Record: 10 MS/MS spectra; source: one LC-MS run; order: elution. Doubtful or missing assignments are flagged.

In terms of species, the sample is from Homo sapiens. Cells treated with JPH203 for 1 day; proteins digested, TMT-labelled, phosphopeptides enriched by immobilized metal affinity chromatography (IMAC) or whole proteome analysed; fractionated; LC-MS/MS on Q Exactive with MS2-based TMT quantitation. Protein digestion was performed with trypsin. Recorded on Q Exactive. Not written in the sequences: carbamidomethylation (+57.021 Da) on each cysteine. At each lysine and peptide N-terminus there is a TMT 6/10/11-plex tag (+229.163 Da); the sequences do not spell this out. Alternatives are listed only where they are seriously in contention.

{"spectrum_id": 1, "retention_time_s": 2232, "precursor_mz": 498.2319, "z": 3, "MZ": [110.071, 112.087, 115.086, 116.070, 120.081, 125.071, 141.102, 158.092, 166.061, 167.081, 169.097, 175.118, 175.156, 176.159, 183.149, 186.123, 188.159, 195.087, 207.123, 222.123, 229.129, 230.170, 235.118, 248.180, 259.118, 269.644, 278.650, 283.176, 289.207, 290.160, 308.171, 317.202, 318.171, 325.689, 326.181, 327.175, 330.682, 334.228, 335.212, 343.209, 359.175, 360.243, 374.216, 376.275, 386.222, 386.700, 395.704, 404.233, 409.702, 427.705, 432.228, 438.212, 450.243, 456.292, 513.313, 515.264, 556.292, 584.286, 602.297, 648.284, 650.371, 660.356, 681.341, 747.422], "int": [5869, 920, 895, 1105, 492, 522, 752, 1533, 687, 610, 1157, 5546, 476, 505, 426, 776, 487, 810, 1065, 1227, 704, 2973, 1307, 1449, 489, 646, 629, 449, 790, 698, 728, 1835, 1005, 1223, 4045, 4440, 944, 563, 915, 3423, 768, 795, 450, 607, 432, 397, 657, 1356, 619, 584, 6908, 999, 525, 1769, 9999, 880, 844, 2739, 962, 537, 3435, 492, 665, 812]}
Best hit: none found

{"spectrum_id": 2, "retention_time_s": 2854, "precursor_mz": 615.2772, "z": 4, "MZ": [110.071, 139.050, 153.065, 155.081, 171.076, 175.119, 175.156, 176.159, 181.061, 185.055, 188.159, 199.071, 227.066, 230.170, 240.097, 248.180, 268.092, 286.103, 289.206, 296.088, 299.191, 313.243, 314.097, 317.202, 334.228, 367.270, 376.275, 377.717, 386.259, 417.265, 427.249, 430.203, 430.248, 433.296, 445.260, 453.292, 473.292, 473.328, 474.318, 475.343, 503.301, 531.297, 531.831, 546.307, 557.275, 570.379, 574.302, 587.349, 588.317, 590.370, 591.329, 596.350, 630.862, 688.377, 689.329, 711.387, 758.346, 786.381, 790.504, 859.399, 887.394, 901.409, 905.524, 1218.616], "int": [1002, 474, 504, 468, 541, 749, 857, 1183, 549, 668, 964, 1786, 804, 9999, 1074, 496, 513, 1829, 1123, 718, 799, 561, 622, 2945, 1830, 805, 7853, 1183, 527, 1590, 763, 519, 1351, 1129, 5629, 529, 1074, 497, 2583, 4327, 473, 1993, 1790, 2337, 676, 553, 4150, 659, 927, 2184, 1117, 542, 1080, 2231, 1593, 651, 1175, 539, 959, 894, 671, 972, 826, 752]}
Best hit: unassigned

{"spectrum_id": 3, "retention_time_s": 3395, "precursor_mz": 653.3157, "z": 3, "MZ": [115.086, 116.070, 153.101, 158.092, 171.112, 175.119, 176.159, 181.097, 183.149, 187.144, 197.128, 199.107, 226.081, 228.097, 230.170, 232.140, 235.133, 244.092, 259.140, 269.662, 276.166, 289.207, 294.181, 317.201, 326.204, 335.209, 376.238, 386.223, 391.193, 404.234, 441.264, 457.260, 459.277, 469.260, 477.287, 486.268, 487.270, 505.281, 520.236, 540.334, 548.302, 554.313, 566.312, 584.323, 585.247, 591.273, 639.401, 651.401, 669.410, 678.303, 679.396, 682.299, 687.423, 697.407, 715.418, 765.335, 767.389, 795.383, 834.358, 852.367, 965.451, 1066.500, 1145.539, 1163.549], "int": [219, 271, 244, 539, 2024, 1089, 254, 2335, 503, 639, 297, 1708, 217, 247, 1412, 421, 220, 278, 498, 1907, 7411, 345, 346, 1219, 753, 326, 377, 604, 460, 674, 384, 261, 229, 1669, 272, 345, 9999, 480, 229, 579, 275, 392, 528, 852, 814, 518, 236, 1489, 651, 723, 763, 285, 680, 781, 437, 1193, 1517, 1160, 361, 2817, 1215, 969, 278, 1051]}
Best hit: no confident match

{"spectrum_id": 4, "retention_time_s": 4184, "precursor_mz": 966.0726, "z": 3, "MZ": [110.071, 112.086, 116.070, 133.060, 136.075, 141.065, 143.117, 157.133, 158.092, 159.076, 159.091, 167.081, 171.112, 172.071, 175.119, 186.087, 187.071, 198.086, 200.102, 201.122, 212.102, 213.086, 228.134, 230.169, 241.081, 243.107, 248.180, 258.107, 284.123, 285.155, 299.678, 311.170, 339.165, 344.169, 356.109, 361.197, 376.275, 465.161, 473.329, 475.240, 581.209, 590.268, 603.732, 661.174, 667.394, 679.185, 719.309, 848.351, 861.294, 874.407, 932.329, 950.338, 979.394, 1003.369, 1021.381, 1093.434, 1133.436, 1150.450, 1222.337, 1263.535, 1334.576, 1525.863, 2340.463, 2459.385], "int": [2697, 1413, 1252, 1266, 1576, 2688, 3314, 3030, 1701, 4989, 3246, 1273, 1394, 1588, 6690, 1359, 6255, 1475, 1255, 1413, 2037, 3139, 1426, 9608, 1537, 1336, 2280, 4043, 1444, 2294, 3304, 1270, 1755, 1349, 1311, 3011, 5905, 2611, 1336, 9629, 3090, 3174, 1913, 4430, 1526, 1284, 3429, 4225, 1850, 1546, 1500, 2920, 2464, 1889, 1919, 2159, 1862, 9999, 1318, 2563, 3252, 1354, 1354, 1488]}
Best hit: no reliable match

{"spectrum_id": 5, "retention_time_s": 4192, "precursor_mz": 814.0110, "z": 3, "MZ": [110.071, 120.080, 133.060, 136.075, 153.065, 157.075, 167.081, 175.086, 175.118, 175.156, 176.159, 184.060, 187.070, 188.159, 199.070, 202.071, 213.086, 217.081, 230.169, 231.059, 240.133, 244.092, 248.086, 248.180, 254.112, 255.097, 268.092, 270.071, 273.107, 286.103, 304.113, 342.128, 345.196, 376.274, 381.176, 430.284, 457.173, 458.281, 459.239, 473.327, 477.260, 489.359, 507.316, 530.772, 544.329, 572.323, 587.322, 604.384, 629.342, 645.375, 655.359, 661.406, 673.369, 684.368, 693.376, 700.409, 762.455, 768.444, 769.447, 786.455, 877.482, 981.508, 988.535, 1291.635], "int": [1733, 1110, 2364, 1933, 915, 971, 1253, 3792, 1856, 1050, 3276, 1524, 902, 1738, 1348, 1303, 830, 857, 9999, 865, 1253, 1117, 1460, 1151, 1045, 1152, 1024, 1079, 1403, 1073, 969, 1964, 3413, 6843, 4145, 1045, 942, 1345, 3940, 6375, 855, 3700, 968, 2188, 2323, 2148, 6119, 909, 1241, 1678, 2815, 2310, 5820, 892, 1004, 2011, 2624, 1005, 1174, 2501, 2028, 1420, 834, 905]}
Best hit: none found

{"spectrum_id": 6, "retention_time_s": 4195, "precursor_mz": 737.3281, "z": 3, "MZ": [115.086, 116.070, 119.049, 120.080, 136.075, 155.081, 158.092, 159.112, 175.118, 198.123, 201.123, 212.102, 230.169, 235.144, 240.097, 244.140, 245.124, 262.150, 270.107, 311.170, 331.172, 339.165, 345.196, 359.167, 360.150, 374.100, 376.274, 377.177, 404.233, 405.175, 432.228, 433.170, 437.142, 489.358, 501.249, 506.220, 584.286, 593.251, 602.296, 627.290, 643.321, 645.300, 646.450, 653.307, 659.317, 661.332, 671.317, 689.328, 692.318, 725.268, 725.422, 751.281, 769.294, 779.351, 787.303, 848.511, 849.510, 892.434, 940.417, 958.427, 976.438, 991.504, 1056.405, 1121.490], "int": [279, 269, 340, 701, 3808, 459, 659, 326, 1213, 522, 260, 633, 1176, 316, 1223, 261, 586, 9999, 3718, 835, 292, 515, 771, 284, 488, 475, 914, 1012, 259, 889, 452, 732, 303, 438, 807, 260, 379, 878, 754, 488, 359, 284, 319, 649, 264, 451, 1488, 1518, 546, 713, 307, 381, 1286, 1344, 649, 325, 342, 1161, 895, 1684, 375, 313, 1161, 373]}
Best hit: DS[Phospho]STSPGDYVLSVSENSR at M+1
Assignment confidence: 90%
Lower-ranked matches: none
Identified fragments:
* 136.08 = immonium Y
* 155.08 = int. PG
* 158.09 = y1-NH3
* 175.12 = y1
* 201.12 = int. LS
* 230.17 = whole tag
* 244.14 = y2-H2O
* 245.12 = y2-NH3
* 262.15 = y2
* 270.11 = int. PGD
* 345.20 = b1
* 359.17 = y3-NH3
* 433.17 = int. PGDY
* 501.25 = b3-H3PO4
* 602.30 = b4-H3PO4
* 689.33 = b5-H3PO4
* 769.29 = b5-H2O
* 787.30 = b5
* 958.43 = b8-H3PO4
* 1056.41 = b8
* 1121.49 = b9-H3PO4

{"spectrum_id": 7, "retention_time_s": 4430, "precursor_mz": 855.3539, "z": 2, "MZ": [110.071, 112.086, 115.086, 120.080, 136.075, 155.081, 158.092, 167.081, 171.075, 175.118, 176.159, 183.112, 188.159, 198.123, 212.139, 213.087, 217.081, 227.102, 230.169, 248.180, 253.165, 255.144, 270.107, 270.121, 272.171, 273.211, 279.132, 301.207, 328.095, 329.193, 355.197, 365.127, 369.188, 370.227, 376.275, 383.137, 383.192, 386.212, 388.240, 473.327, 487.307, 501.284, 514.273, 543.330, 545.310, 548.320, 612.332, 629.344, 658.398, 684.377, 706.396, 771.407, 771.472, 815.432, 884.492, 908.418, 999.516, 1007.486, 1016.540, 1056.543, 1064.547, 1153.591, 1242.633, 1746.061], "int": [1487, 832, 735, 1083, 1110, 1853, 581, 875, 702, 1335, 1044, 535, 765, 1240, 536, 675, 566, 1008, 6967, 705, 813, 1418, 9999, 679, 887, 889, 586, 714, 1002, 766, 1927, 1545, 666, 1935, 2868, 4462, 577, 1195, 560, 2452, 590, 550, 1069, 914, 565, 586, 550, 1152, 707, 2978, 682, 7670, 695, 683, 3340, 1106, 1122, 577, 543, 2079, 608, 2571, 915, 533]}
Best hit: no confident match

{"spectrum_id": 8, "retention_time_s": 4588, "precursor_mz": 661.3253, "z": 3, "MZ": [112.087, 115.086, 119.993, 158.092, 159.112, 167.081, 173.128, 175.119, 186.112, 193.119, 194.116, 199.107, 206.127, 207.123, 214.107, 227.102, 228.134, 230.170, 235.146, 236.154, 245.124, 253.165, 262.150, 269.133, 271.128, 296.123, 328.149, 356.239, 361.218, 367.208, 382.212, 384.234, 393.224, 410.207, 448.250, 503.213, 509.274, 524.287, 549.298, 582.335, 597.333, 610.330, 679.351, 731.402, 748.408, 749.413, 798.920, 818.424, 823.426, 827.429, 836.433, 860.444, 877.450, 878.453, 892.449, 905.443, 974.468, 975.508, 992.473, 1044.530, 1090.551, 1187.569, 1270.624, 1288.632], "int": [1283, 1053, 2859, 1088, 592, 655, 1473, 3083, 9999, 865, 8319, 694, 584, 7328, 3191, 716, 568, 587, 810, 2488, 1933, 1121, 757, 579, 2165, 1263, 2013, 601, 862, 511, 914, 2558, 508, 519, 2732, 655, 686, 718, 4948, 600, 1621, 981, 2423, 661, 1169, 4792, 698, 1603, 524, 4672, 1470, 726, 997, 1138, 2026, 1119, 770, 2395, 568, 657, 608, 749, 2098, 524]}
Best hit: not identified

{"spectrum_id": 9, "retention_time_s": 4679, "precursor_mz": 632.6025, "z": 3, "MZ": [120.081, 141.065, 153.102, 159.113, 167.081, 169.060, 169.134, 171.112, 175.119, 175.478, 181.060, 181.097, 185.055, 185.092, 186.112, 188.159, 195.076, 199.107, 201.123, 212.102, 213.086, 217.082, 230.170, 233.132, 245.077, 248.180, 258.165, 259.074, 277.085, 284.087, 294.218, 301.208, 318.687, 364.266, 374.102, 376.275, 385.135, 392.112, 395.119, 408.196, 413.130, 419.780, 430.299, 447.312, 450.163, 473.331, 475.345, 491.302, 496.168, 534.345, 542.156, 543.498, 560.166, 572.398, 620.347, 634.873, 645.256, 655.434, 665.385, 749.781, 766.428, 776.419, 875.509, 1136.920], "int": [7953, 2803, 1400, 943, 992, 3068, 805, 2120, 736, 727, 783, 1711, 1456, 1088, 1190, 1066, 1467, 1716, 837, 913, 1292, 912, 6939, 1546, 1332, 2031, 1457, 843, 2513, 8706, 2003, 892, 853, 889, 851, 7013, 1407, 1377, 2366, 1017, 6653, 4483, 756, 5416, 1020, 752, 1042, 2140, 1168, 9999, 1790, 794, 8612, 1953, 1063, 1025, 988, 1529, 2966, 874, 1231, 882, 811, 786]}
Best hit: no confident match

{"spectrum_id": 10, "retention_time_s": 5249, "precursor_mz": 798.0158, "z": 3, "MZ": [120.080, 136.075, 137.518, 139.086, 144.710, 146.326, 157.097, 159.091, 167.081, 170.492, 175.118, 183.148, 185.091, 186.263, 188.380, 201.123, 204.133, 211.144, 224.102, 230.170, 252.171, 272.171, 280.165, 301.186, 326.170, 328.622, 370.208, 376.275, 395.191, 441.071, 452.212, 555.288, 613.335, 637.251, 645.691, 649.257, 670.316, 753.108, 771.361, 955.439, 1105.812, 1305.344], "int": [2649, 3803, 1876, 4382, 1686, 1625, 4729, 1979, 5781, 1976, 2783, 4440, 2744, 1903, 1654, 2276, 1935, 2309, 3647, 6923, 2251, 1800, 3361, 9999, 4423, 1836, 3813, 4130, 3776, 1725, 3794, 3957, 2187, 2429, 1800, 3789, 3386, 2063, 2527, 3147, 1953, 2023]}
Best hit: no peptide assigned